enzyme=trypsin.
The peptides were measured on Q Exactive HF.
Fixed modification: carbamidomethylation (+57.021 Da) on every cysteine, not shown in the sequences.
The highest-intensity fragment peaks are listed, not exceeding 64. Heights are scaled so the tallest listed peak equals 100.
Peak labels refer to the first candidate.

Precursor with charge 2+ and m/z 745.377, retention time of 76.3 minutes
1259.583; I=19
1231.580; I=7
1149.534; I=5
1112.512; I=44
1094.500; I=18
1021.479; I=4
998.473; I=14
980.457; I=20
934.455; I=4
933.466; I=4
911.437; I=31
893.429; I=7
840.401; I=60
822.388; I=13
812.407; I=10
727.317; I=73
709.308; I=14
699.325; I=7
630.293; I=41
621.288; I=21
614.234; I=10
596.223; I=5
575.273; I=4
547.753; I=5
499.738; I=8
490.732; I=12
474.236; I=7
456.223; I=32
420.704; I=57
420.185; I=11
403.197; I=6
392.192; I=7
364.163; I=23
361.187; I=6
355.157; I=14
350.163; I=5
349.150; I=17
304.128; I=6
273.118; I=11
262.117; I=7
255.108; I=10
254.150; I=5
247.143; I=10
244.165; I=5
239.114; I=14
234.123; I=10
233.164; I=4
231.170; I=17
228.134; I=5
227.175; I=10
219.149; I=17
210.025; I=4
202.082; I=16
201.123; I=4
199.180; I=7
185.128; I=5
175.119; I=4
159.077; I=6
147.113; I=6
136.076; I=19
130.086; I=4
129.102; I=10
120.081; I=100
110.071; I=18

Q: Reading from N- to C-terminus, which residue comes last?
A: Residue: leucine or isoleucine (L/I).

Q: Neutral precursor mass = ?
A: By the relation M = (m/z − 1.00728) × 2, M is 1488.739 Da.

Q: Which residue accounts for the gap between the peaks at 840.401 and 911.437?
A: Difference 71.036, in line with alanine (A) (residue mass 71.037).

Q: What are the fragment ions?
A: y2 231.170; b2 239.114; b6 614.234; b7 727.317; b7^2 364.163; b8 840.401; b8^2 420.704; b9 911.437; b9^2 456.223; b10 998.473; b10^2 499.738; b11 1112.512; b12 1259.583; b12^2 630.293; b6-H2O 596.223; b7-H2O 709.308; b7-H2O^2 355.157; b8-H2O 822.388; b9-H2O 893.429; b10-H2O 980.457; b10-H2O^2 490.732; b11-H2O 1094.500; b11-H2O^2 547.753; b12-H2O^2 621.288; a7 699.325; a8 812.407; a12 1231.580; int GT 159.077; int IA 185.128; int LI-CO 199.180; int SN 202.082; int FV-CO 219.149; int LI 227.175; int NF-CO 234.123; int FV 247.143; int ASN-H2O 255.108; int NF 262.117; int ASN 273.118; int SNF 349.150; int NFV 361.187; int ASNF 420.185; immonium H 110.071; immonium F 120.081

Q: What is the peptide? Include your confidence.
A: HTCGGTLIASNFVL
Chance of being right: 99%

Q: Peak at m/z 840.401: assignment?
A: m/z: 840.401 | Ion: b8 | Description: the first 8 residues (HTCGGTLI), charge 1+